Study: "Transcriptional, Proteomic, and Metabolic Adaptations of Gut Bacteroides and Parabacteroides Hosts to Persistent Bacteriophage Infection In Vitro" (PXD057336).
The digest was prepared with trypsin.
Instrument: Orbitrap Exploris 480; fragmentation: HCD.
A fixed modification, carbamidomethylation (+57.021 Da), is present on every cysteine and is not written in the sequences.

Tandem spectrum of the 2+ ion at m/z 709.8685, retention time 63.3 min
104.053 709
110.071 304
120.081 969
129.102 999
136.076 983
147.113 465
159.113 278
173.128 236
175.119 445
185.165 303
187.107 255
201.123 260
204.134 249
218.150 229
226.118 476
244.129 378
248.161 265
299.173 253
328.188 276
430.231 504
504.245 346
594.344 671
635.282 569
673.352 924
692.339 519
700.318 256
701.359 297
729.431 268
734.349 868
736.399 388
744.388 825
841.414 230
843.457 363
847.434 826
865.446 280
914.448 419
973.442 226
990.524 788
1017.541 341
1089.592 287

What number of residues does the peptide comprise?
14 amino acid residues.

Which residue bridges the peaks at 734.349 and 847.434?
A residue mass of 113.084, that of leucine or isoleucine (L/I), matches the observed gap of 113.085.

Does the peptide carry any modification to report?
No modifications to list.

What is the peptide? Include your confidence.
LSSNGLIVMGNEGK (firm, 99%)

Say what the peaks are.
147.113  y1
204.134  y2
504.245  y5
635.282  y6
734.349  y7
847.434  y8
1017.541  y10
201.123  b2
129.102  y1-H2O
187.107  y2-NH3
173.128  a2
701.359  prec-NH3++
104.053  Imm-M
Probably mixed in: VSGMAAEGGNYVFVAPDKEGK, charge 3, m/z 709.34; its peaks: b3 244.129, y6 673.352, y7 744.388, y8 843.457, y9 990.524, y10 1089.592